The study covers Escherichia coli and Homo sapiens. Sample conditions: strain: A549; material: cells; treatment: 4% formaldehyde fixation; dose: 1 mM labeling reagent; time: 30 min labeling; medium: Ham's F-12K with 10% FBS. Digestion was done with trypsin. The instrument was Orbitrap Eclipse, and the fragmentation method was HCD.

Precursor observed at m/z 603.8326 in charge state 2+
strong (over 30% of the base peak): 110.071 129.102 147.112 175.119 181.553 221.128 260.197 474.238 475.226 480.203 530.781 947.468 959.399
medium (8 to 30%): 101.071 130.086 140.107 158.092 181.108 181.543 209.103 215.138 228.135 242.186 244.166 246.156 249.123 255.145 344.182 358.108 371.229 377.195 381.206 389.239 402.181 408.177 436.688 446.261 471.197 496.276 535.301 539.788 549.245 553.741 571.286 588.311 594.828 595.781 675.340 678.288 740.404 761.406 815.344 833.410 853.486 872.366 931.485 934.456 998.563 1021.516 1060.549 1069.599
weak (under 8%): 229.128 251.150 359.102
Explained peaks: 110.071 [immonium H], 129.102 [y1-H2O], 130.086 [y1-NH3], 147.112 [y1], 181.108 [a2], 209.103 [b2], 242.186 [y2-H2O], 260.197 [y2], 381.206 [b6²⁺], 446.261 [y4], 474.238 [b8²⁺], 530.781 [b9²⁺], 535.301 [y9²⁺], 594.828 [parent-H2O²⁺], 761.406 [b6], 947.468 [b8], 998.563 [y8], 1060.549 [b9], 1069.599 [y9]
Putative IDs:
  HAK(prop)RPDADLK	0.85
Mods: propionylation on K3
Formula: C52H87N17O16
Calculated mass: 1205.6517 Da
Precursor mass error: -0.8 ppm
Share of listed intensity explained: 46%
Backbone bonds with an ion: 5 of 9
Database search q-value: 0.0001
Organism: Homo sapiens
Measured neutral mass: 1205.651 Da
Order not shown by the fragments: K3-D6, A7-D8